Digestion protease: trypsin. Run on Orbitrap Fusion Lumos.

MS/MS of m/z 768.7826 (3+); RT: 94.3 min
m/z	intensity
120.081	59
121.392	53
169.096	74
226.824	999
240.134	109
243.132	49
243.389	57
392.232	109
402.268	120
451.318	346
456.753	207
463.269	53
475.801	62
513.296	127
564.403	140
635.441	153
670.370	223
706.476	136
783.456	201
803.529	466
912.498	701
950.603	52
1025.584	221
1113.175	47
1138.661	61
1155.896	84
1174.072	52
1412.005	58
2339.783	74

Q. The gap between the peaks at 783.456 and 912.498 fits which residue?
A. Observed difference: 129.042. Matching residue: glutamate (E). Residue mass: 129.043.

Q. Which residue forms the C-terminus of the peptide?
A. The residue is lysine (K).

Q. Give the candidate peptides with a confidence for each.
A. [TMTpro]-TTYLELLSEFPAALK[TMTpro]
How sure: very high, 99%

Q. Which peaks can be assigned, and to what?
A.
451.318,y1+
564.403,y2+
635.441,y3+
706.476,y4+
803.529,y5+
402.268,y5++
950.603,y6+
475.801,y6++
670.370,b3+
783.456,b4+
912.498,b5+
1025.584,b6+
1138.661,b7+
169.096,internal-PA
240.134,internal-PAA
243.132,internal-LE
120.081,F immonium

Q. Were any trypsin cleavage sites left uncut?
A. None present.

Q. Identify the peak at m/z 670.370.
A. The ion b3+ accounts for m/z 670.370: the first 3 residues (TTY), charge 1+.

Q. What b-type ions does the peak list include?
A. b3, b4, b5, b6 and b7.

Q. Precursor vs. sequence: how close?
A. From the calculated m/z, 768.7831, an error of -0.6 ppm follows.